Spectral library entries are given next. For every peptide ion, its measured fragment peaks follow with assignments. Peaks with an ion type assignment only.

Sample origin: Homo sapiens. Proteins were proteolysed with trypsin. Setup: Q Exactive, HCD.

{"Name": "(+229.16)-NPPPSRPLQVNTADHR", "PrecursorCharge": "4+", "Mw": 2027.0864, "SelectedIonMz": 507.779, "peakList": {"344.213": [100, "b1"], "312.178": [96, "y2"], "230.170": [38, "cleaved tag"], "608.852": [34, "b9++"], "175.119": [34, "y1"], "544.823": [16, "b8++"], "316.218": [15, "a1"], "441.266": [13, "b2"], "498.241": [11, "y4"], "599.288": [11, "y5"], "679.387": [7, "int PSRPLQ"], "713.334": [6, "y6"], "427.204": [4, "y3"], "439.755": [4, "b6++"], "294.167": [4, "y2-H2O"]}}
Estimated probability: 0.99

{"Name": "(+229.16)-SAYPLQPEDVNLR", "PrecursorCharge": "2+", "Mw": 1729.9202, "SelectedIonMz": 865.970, "peakList": {"1180.632": [100, "y10"], "551.303": [98, "b3"], "388.239": [96, "b2"], "501.314": [79, "y4"], "317.202": [57, "b1"], "889.497": [53, "b6"], "523.309": [49, "a3"], "230.170": [48, "cleaved tag"], "842.436": [46, "y7"], "360.244": [38, "a2"], "175.119": [28, "y1"], "761.439": [25, "b5"], "616.341": [24, "y5"], "339.203": [21, "int PLQ"], "1414.733": [20, "y12"], "1343.690": [16, "y11"], "861.507": [15, "a6"], "342.129": [9, "int PED"], "289.207": [9, "a1"], "1230.620": [8, "b9"], "825.407": [8, "y7-NH3"], "648.358": [7, "b4"], "211.144": [7, "int PL"], "370.228": [7, "b2-H2O"], "733.447": [6, "a5"], "385.219": [6, "y3-NH3"], "271.176": [5, "y2-NH3"], "288.203": [5, "y2"], "441.198": [5, "int PEDV"], "599.314": [5, "y5-NH3"], "183.149": [5, "int PL-CO"]}}
Estimated probability: 0.99

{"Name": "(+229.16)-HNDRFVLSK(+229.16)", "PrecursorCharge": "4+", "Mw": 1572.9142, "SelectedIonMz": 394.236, "peakList": {"376.703": [100, "b4++"], "463.307": [92, "y2"], "376.275": [43, "y1"], "450.237": [43, "b5++"], "230.170": [36, "cleaved tag"], "499.772": [21, "b6++"], "251.471": [15, "b4+++"], "368.190": [13, "b4-NH3++"], "596.298": [12, "b3"], "120.081": [11, "imm. F"], "367.229": [10, "b1"], "184.118": [10, "b1++"], "300.494": [7, "b5+++"], "576.392": [6, "y3"], "735.374": [3, "b4-NH3"], "445.298": [3, "y2-H2O"], "339.234": [3, "a1"], "298.653": [3, "b3++"]}}
Estimated probability: 0.99